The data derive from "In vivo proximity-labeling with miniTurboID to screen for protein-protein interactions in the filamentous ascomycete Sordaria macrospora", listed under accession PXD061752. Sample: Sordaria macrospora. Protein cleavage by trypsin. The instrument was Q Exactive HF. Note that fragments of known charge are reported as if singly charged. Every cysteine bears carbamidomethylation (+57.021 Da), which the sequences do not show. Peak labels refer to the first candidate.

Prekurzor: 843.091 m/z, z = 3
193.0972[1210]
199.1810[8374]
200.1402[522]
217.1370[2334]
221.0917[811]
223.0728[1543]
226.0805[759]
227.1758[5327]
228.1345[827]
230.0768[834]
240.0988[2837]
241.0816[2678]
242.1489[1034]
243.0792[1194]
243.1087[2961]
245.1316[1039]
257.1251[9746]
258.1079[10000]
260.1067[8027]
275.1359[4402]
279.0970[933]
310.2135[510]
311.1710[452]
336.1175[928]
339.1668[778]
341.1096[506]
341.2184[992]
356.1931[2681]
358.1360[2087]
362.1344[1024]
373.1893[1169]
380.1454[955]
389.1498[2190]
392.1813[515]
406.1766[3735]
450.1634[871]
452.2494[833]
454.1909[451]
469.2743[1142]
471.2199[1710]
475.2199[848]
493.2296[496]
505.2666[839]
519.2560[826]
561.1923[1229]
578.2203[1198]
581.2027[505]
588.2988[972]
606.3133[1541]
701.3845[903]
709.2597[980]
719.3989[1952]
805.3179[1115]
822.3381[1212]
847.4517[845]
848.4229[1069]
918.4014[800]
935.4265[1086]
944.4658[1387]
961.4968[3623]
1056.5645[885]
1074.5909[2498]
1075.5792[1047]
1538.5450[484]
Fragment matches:
- y2 +QQ, 275.1359
- y3 +M, 406.1766
- y4 +I, 519.2560
- b2 +LL, 227.1758
- b4 +YD, 505.2666
- b5 +T, 606.3133
- b6 +L, 719.3989
- b7 +Q, 847.4517
- b8 +N, 961.4968
- b9 +I, 1074.5909
- y2-H2O, 257.1251
- y2-NH3, 258.1079
- y3-NH3, 389.1498
- b5-H2O, 588.2988
- b6-H2O, 701.3845
- b8-NH3, 944.4658
- b9-H2O, 1056.5645
- a2, 199.1810
- GY-CO internal, 193.0972
- NI-CO internal, 200.1402
- LM-CO internal, 217.1370
- GY internal, 221.0917
- NI internal, 228.1345
- DN internal, 230.0768
- LQ internal, 242.1489
- QN internal, 243.1087
- LM internal, 245.1316
- MQ internal, 260.1067
- YD internal, 279.0970
- GYD internal, 336.1175
- NIL internal, 341.2184
- LQN internal, 356.1931
- DNQ internal, 358.1360
- YDT-H2O internal, 362.1344
- IMQ internal, 373.1893
- YDT internal, 380.1454
- LYD internal, 392.1813
- GYDN internal, 450.1634
- LQNI internal, 469.2743
- DNQI internal, 471.2199
- LYDT internal, 493.2296
Interpretation: LLYDTLQNILMGYDNQIIMQQ - 0.99
Monoisotopic mass: 2526.2498 Da
Intensity explained: 80%
Bond coverage: 10 of 20
Source protein: Biotin carboxylase (SMACR_09567, A0A8S8ZG96)
Observed mass: 2526.251 Da
Specificity: one end was not made by the enzyme
Residues whose order the peaks leave open: Y3-D4, L10-I17